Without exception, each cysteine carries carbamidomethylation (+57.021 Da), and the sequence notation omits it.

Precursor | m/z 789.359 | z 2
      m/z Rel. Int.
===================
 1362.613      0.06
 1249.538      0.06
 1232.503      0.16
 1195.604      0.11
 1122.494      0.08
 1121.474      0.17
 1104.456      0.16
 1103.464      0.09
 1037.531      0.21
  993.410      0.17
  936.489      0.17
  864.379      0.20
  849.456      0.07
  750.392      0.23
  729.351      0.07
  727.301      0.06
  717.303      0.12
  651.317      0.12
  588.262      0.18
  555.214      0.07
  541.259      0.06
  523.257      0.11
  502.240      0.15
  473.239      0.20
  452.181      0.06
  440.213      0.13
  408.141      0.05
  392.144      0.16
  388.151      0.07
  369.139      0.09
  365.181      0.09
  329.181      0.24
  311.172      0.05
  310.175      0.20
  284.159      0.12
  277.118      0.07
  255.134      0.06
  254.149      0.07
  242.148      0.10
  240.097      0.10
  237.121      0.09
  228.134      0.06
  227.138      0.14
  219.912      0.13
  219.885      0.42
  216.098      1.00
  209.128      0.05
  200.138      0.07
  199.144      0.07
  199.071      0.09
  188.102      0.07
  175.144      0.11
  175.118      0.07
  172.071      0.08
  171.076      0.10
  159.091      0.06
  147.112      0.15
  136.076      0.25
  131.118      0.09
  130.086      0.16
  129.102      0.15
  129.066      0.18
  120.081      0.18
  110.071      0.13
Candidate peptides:
1. TNLQQEFEDYYK (99%)
Mods: none
Intensity explained: 55%
Source protein: Ubiquitin-like protein, putative (PF3D7_0922100, Q8I2T2)
Location: 1043-1054
Taxon: Plasmodium falciparum
Neutral mass: 1576.703 Da
Order not fixed by the main ion series: T1-N2
Fragment matches: Imm-F 120.081; y1-H2O 129.102; y1-NH3 130.086; Imm-Y 136.076; y1 147.112; a2 188.102; b2-NH3 199.071; internal-NL-CO 200.138; b2 216.098; internal-NL 228.134; internal-LQ 242.148; internal-EF 277.118; y2 310.175; b3-H2O 311.172; b3 329.181; internal-FED 392.144; internal-EDY 408.141; b4-NH3 440.213; y3 473.239; y4 588.262; y5 717.303; y6 864.379; y7 993.410; y8-H2O 1103.464; y8-NH3 1104.456; y8 1121.474; y9-NH3 1232.503; y9 1249.538; y10 1362.613

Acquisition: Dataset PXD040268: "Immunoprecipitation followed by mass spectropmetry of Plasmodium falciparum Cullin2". Sample organism: Plasmodium falciparum 3D7. Sample conditions: material: asexual blood-stage parasites (saponin-isolated); genotype: PfCullin-2-cDDHA knock-in (HA-tagged); treatment: bait PfCullin-2-HA; extract: anti-HA immunoprecipitate. Digestion enzyme: trypsin. For these measurements the instrument was Q Exactive HF and fragmentation was done by HCD.